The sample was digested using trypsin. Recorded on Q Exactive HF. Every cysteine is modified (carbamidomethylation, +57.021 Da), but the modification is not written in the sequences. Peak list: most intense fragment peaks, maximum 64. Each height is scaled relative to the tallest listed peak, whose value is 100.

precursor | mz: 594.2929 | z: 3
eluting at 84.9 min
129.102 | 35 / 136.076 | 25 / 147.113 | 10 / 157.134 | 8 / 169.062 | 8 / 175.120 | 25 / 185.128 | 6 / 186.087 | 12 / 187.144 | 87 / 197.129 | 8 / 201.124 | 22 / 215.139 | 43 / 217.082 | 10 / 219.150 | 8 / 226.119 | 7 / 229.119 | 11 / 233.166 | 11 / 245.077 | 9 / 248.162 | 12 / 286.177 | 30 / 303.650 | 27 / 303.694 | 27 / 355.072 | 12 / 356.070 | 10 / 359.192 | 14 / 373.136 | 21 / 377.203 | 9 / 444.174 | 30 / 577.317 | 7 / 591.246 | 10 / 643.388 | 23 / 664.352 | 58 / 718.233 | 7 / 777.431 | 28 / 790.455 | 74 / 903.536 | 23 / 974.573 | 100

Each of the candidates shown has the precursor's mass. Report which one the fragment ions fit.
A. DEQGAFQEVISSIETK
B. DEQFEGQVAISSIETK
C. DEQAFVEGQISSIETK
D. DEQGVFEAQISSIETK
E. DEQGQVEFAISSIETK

Answer: C

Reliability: high, 99%
What each peak is:
mz,ion
129.102,y1-H2O
147.113,y1
217.082,a2
245.077,b2
248.162,y2
359.192,y3-H2O
373.136,b3
377.203,y3
444.174,b4
577.317,y5
591.246,b5
664.352,y6
777.431,y7
Apparently also in the isolation window: TIAIFINQLR (2+), giving y1 175.120, b2 215.139, b3 286.177, y5 643.388, y6 790.455, y7 903.536, y8 974.573